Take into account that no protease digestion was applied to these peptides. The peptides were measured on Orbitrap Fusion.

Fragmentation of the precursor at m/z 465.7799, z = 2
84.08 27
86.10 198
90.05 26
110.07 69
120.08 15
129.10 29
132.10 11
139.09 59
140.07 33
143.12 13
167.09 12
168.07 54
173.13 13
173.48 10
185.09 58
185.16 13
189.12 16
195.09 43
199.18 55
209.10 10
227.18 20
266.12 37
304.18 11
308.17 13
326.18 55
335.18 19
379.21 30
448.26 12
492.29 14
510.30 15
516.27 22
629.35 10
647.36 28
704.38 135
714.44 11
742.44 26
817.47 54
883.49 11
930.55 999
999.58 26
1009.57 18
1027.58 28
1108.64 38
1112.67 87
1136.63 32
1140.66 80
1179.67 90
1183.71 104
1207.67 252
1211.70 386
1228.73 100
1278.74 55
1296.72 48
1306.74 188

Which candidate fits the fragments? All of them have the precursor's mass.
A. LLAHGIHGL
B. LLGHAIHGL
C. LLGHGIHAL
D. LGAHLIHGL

B
How many b and y ions does each candidate match? 8 for A, 10 for B, 6 for C and 7 for D.

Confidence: 0.99
Explained peaks:
86.10  imm. L/I
110.07  imm. H
132.10  y1
189.12  y2
199.18  a2
227.18  b2
308.17  y3-H2O
326.18  y3
492.29  b5
510.30  y5
647.36  y6
704.38  y7
714.44  a7
742.44  b7
817.47  y8
930.55  parent